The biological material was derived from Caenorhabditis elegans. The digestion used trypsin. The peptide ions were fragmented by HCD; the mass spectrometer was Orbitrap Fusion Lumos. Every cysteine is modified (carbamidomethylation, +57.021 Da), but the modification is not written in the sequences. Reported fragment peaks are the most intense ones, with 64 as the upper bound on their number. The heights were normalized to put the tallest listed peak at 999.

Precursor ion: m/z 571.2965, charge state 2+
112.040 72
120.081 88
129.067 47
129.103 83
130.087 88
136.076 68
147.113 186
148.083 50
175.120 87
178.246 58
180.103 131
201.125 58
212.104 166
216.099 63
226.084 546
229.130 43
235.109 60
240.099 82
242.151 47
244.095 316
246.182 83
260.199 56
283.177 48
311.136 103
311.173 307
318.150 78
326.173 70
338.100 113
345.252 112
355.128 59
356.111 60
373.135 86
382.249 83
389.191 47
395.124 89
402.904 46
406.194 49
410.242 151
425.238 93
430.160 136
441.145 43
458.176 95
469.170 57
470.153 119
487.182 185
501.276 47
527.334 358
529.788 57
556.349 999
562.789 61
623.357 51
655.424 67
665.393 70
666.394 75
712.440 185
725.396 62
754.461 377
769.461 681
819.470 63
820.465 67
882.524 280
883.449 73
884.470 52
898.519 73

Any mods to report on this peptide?
Yes. Modification(s): acetylation on the N-terminus.

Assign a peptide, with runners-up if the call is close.
1) (+42.01)-SNEGGVPNVVK (prob. 0.99)

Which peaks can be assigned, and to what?
556.349 y5 | 769.461 y8 | 226.084 b2-18 | 244.095 b2 | 311.173 int VPN | 147.113 y1 | 712.440 y7 | 487.182 b5 | 212.104 int PN | 410.242 int VPNV | 430.160 b4 | 470.153 b5-17 | 345.252 y3 | 130.087 y1-17 | 373.135 b3 | 246.182 y2 | 129.103 y1-18 | 655.424 y6 | 216.099 a2 | 562.789 parent-17^2+ | 356.111 b3-17 | 355.128 b3-18 | 469.170 b5-18